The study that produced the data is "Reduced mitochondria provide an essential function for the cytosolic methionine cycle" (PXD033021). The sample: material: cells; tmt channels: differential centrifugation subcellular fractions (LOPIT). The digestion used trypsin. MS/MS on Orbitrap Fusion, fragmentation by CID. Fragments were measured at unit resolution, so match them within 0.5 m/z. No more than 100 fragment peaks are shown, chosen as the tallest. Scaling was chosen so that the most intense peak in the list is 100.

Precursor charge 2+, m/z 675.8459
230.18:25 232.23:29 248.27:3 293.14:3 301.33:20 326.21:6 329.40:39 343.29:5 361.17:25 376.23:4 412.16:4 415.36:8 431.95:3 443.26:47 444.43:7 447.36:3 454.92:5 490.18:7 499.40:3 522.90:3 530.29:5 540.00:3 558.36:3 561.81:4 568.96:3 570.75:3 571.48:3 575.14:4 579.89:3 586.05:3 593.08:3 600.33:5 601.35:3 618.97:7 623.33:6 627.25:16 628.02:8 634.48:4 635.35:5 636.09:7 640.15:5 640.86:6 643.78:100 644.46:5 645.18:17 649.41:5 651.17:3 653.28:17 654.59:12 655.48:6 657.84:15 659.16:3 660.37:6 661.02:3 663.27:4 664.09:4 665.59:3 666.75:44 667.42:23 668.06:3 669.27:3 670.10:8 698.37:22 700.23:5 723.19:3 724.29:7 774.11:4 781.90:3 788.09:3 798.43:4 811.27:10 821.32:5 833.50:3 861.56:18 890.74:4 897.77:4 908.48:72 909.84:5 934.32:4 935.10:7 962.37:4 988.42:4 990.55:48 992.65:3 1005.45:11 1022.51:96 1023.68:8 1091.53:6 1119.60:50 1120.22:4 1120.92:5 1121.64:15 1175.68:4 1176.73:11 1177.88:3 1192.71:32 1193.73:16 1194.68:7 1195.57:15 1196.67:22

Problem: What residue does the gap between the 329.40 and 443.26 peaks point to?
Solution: The difference is 113.86, which corresponds to asparagine (N), residue mass 114.04.

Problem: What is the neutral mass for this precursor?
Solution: The neutral mass is 1349.677 Da, from (m/z − 1.00728) × 2.

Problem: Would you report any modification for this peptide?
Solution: Yes. Mods: a TMT 6/10/11-plex tag on the N-terminus.

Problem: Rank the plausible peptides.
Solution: [+229.1629]-VNPSAYEEGR
How sure: very strong, 99%

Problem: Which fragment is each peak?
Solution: y2 232.23, a1 301.33, b1 329.40, y3-H2O 343.29, y3 361.17, a2 415.36, b2 443.26, b2+i 444.43, y4 490.18, b4 627.25, y5-H2O 635.35, y5 653.28, parent-H2O²⁺ 666.75, b5 698.37, y6 724.29, y7 811.27, b6 861.56, y8 908.48, b7 990.55, y9-NH3 1005.45, y9 1022.51, y9+i 1023.68, b8 1119.60, b9 1176.73, b9+i 1177.88

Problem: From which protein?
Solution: TatD-related DNase (PAPYR_7304, A0ABQ8UGM0), residues 39 to 48.